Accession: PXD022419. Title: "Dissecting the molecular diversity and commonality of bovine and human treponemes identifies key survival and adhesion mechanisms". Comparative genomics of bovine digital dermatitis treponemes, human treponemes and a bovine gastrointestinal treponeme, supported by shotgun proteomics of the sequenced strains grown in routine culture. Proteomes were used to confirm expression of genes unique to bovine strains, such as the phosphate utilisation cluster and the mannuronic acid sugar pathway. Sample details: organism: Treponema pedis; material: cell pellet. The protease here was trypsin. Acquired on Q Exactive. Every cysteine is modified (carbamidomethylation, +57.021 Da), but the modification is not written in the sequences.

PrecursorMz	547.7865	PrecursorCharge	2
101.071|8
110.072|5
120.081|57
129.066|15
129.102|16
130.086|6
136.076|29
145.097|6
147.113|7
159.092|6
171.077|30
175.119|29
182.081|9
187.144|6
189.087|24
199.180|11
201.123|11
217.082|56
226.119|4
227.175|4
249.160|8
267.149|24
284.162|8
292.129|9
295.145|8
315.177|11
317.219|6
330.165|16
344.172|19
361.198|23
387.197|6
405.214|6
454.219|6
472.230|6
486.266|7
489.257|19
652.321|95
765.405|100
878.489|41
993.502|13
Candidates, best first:
1. TDILYQWR, very high, 99%
Modified residues: none
Theoretical neutral mass: 1093.5556 Da
Precursor error: +2.6 ppm
Bonds covered: 6 of 7
From protein: Ribonucleoside-diphosphate reductase subunit beta (nrdF, S6A821)
Position in protein: 145-152
Observed mass: 1093.558 Da
Order not shown by the fragments: T1-D2
Annotation: 101.071 [imm(Q)]; 136.076 [imm(Y)]; 159.092 [imm(W)]; 175.119 [y_1]; 189.087 [a_2]; 199.180 [internal IL-CO]; 217.082 [b_2]; 227.175 [internal IL]; 292.129 [internal YQ]; 330.165 [b_3]; 344.172 [y_2-NH3]; 361.198 [y_2]; 405.214 [internal LYQ]; 472.230 [y_3-NH3]; 489.257 [y_3]; 652.321 [y_4]; 765.405 [y_5]; 878.489 [y_6]